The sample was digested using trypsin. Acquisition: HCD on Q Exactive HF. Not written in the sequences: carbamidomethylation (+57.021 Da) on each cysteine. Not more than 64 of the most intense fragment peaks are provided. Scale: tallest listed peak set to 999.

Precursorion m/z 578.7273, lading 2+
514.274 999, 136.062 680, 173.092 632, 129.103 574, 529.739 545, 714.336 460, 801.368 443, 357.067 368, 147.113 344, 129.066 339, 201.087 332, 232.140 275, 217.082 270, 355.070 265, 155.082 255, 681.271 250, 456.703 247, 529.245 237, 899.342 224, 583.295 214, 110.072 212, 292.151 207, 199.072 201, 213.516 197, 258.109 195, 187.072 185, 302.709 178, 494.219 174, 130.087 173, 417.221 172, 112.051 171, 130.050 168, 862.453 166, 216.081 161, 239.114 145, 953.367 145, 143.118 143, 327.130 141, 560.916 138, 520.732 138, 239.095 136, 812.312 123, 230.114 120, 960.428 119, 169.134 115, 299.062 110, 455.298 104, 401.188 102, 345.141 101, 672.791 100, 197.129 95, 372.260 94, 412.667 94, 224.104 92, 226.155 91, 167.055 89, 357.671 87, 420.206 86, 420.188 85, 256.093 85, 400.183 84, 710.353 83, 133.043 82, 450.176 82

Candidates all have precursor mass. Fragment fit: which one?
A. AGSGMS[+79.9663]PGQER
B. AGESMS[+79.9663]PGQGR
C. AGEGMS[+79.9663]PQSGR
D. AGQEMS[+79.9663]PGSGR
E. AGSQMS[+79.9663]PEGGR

B; AGESMS[+79.9663]PGQGR.

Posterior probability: 0.99
Annotated peaks: y2 at 232.140 | y4 at 417.221 | y5 at 514.274 | y6 at 681.271 | y7 at 812.312 | y8 at 899.342 | y8^2 at 450.176 | b2 at 129.066 | b3 at 258.109 | b4 at 345.141 | y6-98 at 583.295 | y6-98^2 at 292.151 | y7-98 at 714.336 | y7-98^2 at 357.671 | y8-98 at 801.368 | y8-98^2 at 401.188 | y10-98^2 at 494.219 | b4-18 at 327.130 | a3 at 230.114 | parent-98^2 at 529.739